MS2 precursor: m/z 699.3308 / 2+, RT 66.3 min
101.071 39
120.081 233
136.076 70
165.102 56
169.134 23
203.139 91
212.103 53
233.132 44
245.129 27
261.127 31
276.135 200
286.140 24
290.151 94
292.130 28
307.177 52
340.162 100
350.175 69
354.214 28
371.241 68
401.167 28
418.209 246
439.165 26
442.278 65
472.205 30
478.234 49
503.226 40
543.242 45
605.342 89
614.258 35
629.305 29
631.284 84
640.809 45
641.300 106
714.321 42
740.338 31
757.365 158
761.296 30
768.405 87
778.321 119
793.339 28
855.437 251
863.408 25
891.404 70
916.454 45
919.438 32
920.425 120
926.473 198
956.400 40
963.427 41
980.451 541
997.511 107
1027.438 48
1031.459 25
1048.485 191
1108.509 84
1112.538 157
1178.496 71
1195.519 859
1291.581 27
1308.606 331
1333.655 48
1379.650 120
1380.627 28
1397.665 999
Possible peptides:
1) AAFQPNQYQM[Oxidation]LA, almost certain, 99%
Molecular formula: C62H92N16O19S | Theoretical neutral mass: 1396.6445 Da | Bonds covered: 8 of 11
Labelled peaks: Q immonium at 101.071; F immonium at 120.081; Y immonium at 136.076; y2 at 203.139; int(PN) at 212.103; int(M[Oxidation]L-CO) at 233.132; int(M[Oxidation]L) at 261.127; int(FQ) at 276.135; b3 at 290.151; int(QY) at 292.130; int(QPN) at 340.162; y3 at 350.175; b4 at 418.209; int(YQM[Oxidation]) at 439.165; y4 at 478.234; int(PNQY) at 503.226; b6 at 629.305; int(PNQYQ) at 631.284; y5 at 641.300; b7-NH3 at 740.338; b7 at 757.365; int(PNQYQM[Oxidation]) at 778.321; y8-CH4SO at 916.454; b8 at 920.425; y8-NH3 at 963.427; y8 at 980.451; b9-NH3 at 1031.459; b9 at 1048.485; y9 at 1108.509; b10-NH3 at 1178.496; b10 at 1195.519; b11-NH3 at 1291.581; b11 at 1308.606

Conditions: Derived from Homo sapiens. The sample: run type: fraction series; strain: SK-N-MC expressing HLA-A*02:01; material: cells; health: Ewing sarcoma; treatment: untreated; extract: HLA class I peptides (bb7.2 immunoprecipitation); fraction: 1. The peptides went into the measurement without being digested by a protease. The instrument in this experiment was Orbitrap Fusion.